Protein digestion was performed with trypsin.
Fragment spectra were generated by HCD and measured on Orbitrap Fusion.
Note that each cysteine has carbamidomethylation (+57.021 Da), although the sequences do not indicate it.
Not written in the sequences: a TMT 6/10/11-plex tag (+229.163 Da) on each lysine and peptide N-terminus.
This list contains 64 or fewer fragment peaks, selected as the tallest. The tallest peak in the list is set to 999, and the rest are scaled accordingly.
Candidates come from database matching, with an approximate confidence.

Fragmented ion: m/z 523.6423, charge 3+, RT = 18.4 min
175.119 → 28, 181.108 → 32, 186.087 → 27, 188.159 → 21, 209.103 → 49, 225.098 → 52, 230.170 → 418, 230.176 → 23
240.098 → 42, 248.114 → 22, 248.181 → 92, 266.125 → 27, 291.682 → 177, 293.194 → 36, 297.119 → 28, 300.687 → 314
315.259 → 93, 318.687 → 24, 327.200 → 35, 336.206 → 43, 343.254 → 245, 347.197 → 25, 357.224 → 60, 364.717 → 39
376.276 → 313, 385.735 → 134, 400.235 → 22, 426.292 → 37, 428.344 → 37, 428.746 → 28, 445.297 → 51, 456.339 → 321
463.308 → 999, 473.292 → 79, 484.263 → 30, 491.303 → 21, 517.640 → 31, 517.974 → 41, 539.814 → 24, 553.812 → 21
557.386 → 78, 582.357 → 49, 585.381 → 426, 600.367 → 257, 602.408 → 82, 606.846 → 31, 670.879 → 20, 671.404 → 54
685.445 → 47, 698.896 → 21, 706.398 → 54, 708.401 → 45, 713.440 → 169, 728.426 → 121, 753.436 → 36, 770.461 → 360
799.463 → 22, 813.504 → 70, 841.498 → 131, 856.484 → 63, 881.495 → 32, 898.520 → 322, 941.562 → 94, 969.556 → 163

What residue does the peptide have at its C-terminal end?
Lysine, i.e. K.

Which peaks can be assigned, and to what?
376.276 y1 +K | 463.308 y2 +S | 600.367 y3 +H | 300.687 y3++ | 671.404 y4 +A | 336.206 y4++ | 728.426 y5 +G | 364.717 y5++ | 799.463 y6 +A | 400.235 y6++ | 856.484 y7 +G | 428.746 y7++ | 343.254 b1 +L | 456.339 b2 +L | 585.381 b3 +E | 713.440 b4 +Q | 770.461 b5 +G | 841.498 b6 +A | 898.520 b7 +G | 969.556 b8 +A | 553.812 b9++ +H | 445.297 y2-H2O | 582.357 y3-H2O | 291.682 y3-H2O++ | 327.200 y4-H2O++ | 484.263 y8-NH3++ | 753.436 b5-NH3 | 881.495 b7-NH3 | 315.259 a1 | 428.344 a2 | 557.386 a3 | 685.445 a4 | 813.504 a6 | 941.562 a8 | 517.640 p-H2O+++ | 181.108 internal-AH-CO | 186.087 internal-QG | 209.103 internal-AH | 225.098 internal-HS | 266.125 internal-GAH | 230.170 tag ion | 517.974 p-H2O+++ isotope

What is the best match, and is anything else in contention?
LLEQGAGAHSK (99%)

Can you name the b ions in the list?
b1, b2, b3, b4, b5, b6, b7, b8 and b9.

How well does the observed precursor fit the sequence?
Error in ppm: -2.4 (calculated m/z 523.6435).